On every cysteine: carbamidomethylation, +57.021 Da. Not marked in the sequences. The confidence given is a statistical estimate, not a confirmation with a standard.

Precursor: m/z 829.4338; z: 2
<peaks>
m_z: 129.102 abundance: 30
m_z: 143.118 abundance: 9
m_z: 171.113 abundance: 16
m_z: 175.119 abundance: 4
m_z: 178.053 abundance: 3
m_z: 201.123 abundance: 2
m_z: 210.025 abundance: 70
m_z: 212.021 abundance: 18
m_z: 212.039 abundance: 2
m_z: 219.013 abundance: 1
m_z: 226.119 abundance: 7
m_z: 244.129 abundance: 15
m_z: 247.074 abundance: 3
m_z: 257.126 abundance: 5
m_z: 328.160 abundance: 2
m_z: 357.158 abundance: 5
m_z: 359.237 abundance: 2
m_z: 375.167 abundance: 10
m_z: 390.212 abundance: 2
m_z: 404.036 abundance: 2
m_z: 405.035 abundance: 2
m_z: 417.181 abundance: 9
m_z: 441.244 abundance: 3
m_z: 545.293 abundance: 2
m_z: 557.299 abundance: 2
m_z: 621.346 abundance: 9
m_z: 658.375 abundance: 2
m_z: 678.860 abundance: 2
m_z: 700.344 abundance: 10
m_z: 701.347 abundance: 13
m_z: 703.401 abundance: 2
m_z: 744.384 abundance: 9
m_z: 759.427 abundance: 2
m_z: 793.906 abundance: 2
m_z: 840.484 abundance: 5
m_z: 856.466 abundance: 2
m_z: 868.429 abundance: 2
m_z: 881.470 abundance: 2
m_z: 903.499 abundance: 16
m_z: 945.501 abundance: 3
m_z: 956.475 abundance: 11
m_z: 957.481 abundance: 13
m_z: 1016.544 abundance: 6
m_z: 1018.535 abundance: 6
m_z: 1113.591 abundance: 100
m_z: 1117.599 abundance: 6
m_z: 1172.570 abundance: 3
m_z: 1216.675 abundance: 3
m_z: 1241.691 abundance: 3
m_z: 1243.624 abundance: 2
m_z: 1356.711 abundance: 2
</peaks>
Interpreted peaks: 175.119 -> y1+ +R, 359.237 -> y3+ +LA, 945.501 -> y9+, 1016.544 -> y10+ +A, 1113.591 -> y11+ +P, 557.299 -> y11++, 1241.691 -> y12+ +K, 621.346 -> y12++, 1356.711 -> y13+ +D, 678.860 -> y13++, 744.384 -> y14++ +M, 171.113 -> b2+ +AV, 417.181 -> b4+ +MD, 143.118 -> a2+, 375.167 -> int MDK
Top hit: AVMDKPADATLGELAR [0.99]
Matched intensity: 40%; Cleavages seen: 8 of 15; Protein match: Ancillary SecYEG translocon subunit (PA3801, Q9HXJ6); Taxon: Pseudomonas aeruginosa; Order not shown by the fragments: A1-V2, D8-E13, L14-A15

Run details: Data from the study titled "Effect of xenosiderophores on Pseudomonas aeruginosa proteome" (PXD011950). Species of origin: Pseudomonas aeruginosa PAO1. The sample: strain: PAO1; material: cell lysate; medium: iron-starvation medium. Digested with trypsin. The peptides were measured on Q Exactive.